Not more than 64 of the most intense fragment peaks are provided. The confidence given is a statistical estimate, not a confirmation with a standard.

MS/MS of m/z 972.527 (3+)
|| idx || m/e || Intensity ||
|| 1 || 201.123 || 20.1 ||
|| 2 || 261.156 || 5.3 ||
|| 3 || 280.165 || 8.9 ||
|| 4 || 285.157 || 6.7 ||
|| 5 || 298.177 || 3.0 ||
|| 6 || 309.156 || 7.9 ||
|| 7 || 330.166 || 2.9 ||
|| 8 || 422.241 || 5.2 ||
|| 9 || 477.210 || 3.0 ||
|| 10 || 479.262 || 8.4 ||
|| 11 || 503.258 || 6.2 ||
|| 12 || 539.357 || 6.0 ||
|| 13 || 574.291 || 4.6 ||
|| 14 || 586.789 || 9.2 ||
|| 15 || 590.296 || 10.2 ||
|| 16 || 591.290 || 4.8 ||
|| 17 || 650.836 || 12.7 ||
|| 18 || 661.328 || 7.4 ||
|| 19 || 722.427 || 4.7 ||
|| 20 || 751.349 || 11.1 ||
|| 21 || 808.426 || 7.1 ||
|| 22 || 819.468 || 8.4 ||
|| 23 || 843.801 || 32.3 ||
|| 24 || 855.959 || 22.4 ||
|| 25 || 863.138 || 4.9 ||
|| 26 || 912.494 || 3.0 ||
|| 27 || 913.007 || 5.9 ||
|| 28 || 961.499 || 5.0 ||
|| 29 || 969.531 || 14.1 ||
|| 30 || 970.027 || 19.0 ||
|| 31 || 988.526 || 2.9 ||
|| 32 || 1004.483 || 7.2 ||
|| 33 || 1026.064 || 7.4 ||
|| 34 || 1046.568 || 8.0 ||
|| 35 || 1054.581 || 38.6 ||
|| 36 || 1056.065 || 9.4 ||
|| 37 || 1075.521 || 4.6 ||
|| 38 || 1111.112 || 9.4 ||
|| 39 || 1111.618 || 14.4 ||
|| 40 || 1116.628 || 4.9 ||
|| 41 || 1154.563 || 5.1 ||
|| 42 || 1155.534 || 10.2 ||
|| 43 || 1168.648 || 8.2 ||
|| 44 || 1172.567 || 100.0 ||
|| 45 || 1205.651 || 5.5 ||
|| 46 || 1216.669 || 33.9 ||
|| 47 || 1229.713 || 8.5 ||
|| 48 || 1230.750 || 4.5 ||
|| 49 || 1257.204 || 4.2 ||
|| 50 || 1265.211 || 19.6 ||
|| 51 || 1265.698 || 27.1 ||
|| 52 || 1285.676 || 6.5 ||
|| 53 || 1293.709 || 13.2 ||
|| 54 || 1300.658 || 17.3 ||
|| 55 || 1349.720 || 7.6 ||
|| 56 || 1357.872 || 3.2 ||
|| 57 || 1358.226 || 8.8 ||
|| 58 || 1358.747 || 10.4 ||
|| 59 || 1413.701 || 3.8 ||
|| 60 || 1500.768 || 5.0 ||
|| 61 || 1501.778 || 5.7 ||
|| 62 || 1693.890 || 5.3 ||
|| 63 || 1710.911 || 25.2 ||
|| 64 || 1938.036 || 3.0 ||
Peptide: SIEGPPNLGINLPLSIKPATQNSANQNK - very high
Modifications: none
Molecular formula: C126H211N37O42
Monoisotopic mass: 2914.5512 Da
Matched intensity: 75%
Source protein: Zinc finger protein 532 (ZNF532, Q9HCE3)
Position in protein: 964-991
Precursor neutral mass: 2914.559 Da
Fragment ions: 201.123: b2, 261.156: y2, 280.165: int. PLS-H2O, 285.157: int. NLG, 298.177: int. PLS, 309.156: int. PPN, 330.166: b3, 422.241: int. PPNL, 479.262: int. PPNLG, 503.258: y4, 539.357: int. PLSIK, 574.291: y5, 586.789: y11²⁺, 650.836: y12²⁺, 661.328: y6, 808.426: b8, 855.959: y16²⁺, 912.494: y17²⁺, 961.499: b10-NH3, 969.531: y18²⁺, 970.027: y18²⁺ 13C, 1004.483: y9, 1026.064: y19²⁺, 1054.581: y20²⁺, 1075.521: y10, 1111.112: y21²⁺, 1111.618: y21²⁺ 13C, 1154.563: y11-H2O, 1155.534: y11-NH3, 1172.567: y11, 1205.651: b12, 1216.669: y23²⁺, 1265.211: y24²⁺, 1285.676: b13-NH3, 1293.709: y25²⁺, 1300.658: y12, 1349.720: y26-NH3²⁺, 1358.226: y26²⁺, 1500.768: y14, 1501.778: y14 13C, 1693.890: y16-NH3, 1710.911: y16, 1938.036: y18

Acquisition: Taxon: Homo sapiens. Sample conditions: strain: U2OS; treatment: hydroxyurea; time: 2 h; extract: His10-SUMO-2 conjugate purification (denaturing). The digest was prepared with trypsin. Peptide fragmentation: HCD.